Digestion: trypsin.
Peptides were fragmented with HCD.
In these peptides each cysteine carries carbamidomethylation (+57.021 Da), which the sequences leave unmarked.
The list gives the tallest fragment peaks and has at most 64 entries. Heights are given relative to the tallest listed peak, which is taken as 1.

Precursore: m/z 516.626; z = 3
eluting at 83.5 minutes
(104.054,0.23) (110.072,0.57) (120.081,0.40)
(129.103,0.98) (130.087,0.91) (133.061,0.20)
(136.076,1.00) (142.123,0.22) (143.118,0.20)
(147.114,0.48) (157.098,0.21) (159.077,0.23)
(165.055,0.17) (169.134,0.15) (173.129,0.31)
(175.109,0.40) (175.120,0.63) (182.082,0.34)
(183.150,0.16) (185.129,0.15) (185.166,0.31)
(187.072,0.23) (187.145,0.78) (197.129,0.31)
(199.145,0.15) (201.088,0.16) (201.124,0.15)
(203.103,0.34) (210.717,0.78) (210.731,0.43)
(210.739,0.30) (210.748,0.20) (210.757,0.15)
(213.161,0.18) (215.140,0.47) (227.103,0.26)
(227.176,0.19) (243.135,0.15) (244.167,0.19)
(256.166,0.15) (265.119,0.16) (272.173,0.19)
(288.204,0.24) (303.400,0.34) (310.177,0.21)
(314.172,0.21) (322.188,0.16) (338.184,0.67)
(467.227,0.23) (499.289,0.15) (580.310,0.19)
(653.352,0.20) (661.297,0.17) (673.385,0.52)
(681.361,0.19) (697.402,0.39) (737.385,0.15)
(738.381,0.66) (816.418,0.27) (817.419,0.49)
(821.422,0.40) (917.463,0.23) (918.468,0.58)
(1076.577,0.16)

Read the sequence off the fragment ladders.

Precursor at m/z 516.626 and 3+, hence neutral mass 1546.856 Da.

From a start of water plus a proton (19.018), the y ions read from the C-terminal end:
y1 175.120: +156.102 = R
y2 338.184: +163.064 = Y
y3 467.227: +129.043 = E
y4 580.310: +113.083 = L/I
y5 681.361: +101.051 = T
y6 738.381: +57.020 = G
y ion 1076.577: +338.196 = residues left unassigned
Intact peptide (MH+) less the final y ion: 471.29 = residues left unassigned

b ladder, starting at 1.007 for a proton, read from the N-terminus:
b2 203.103: +202.096 = perhaps A + M, or T + T (order unknown)
b ion 697.402: +494.299 = residues left unassigned

Given the precursor mass, the b ion at 203.103 and the y ion at 1076.577 break bonds that are 269.19 apart: perhaps L/I + R (order unknown)
Given the precursor mass, the b ion at 697.402 and the y ion at 1076.577 break bonds that are 225.11 apart: perhaps P + Q (order unknown)
Given the precursor mass, the b ion at 697.402 and the y ion at 738.381 break bonds that are 113.09 apart: L/I

What the steps support is {202.096}{269.19}{225.11}LGTLEYR; they leave the rest open. Each L may be isoleucine.

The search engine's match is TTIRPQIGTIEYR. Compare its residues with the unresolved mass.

202.096 Da is TT, whose residues add up to 202.095.
269.19 Da is IR, whose residues add up to 269.185.
225.11 Da is PQ, whose residues add up to 225.111.
Calculated mass 1546.847 Da; observed 1546.856 Da.

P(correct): 0.99
Assigned peaks:
136.076 imm. Y
175.109 a2
175.120 y1
203.103 b2
338.184 y2
467.227 y3
580.310 y4
673.385 y11 2+
681.361 y5
697.402 b6
738.381 y6
1076.577 y9